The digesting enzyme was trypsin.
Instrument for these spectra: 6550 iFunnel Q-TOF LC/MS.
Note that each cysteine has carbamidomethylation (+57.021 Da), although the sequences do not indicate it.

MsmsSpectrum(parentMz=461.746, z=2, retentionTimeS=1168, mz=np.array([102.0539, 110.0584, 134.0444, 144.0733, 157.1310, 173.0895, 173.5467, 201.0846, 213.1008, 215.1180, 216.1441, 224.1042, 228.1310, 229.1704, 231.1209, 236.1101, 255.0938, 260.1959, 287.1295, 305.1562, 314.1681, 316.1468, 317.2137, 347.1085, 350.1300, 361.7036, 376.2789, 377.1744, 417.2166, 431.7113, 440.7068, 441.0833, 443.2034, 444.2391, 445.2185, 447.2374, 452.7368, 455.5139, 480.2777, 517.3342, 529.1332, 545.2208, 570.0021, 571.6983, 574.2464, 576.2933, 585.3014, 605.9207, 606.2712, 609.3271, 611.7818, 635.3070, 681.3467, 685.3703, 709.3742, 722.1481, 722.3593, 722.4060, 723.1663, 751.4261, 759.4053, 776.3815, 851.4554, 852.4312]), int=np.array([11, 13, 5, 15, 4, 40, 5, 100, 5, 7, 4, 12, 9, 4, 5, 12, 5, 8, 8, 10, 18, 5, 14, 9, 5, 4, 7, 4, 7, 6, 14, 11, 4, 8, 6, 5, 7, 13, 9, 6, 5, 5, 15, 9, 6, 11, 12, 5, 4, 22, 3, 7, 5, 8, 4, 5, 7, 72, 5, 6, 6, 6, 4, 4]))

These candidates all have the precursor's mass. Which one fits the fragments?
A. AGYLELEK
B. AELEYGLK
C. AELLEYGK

B, sequence AELEYGLK. Matches among the b and y ions: 2 for A, 11 for B and 7 for C.

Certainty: very strong, 99%
Peak labels: 102.05 is imm. E, 173.09 is a2, 201.08 is b2, 260.20 is y2, 314.17 is b3, 317.21 is y3, 350.13 is int. EYG, 361.70 is y6(2+), 417.22 is y7-H2O(2+), 443.20 is b4, 452.74 is precursor-H2O(2+), 480.28 is y4, 606.27 is b5, 609.33 is y5, 722.41 is y6, 776.38 is b7, 851.46 is y7